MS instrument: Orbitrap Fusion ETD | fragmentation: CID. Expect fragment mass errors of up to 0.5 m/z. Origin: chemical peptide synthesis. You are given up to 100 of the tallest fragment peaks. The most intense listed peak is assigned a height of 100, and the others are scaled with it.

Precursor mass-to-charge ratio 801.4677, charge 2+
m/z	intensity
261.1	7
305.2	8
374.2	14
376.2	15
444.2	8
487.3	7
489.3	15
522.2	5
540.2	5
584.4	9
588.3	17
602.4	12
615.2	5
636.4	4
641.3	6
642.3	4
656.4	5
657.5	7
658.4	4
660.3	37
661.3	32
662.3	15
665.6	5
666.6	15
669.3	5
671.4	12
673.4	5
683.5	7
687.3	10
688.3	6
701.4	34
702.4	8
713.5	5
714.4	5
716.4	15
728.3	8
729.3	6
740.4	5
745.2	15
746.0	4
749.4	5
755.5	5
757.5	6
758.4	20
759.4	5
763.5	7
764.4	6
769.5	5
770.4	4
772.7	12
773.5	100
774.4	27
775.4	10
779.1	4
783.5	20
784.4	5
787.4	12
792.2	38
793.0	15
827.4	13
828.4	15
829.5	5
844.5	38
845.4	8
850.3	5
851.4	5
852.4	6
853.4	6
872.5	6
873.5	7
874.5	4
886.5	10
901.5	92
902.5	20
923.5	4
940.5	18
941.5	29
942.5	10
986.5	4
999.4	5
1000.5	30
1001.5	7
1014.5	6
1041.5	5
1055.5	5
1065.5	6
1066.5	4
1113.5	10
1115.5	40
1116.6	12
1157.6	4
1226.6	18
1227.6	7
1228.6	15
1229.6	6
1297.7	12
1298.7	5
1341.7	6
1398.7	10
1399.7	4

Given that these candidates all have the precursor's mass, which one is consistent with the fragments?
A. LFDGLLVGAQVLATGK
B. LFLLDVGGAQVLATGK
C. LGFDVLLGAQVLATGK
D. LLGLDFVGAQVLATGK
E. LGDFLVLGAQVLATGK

B (LFLLDVGGAQVLATGK).

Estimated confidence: 0.99
Assignments:
305.2  y(3)
376.2  y(4)
489.3  y(5)
588.3  y(6)
716.4  y(7)
787.4  y(8)
844.5  y(9)
901.5  y(10)
1000.5  y(11)
1115.5  y(12)
1228.6  y(13)
1341.7  y(14)
671.4  y(14)(2+)
745.2  y(15)(2+)
261.1  b(2)
374.2  b(3)
487.3  b(4)
602.4  b(5)
701.4  b(6)
758.4  b(7)
886.5  b(9)
1014.5  b(10)
1113.5  b(11)
1226.6  b(12)
1297.7  b(13)
1398.7  b(14)
827.4  y(9)-NH3
584.4  b(5)-H2O
683.5  b(6)-H2O
740.4  b(7)-H2O
673.4  a(6)
986.5  a(10)
792.2  p-H2O(2+)
702.4  b(6) iso1
759.4  b(7) iso1
845.4  y(9) iso1
902.5  y(10) iso1
1001.5  y(11) iso1
1116.6  y(12) iso1
1227.6  b(12) iso1
1229.6  y(13) iso1
1298.7  b(13) iso1
1399.7  b(14) iso1